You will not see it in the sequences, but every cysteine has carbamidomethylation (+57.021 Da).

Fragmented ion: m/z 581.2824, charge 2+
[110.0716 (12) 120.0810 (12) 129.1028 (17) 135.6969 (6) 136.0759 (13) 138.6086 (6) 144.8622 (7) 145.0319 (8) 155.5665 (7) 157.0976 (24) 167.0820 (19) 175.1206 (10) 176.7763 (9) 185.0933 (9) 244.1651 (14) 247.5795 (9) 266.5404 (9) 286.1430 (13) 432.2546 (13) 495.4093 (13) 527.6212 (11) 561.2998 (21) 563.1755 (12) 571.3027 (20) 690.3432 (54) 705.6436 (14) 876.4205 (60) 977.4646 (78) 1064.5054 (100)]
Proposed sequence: PSTWEESGLR - very strong
Molecular formula: C50H76N14O18 | Monoisotopic mass: 1160.5462 Da | Mass error: +3.5 ppm | Explained intensity: 67% | Protein match: rRNA methyltransferase 3, mitochondrial (MRM3, Q9HC36)
Peak identities:
a2	157.0976
b2-H2O	167.0820
y1	175.1206
b2	185.0933
b3	286.1430
y4	432.2546
y5	561.2998
y6	690.3432
y7	876.4205
y8	977.4646
y9	1064.5054

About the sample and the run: Sample origin: Homo sapiens. Fragmentation was carried out by HCD.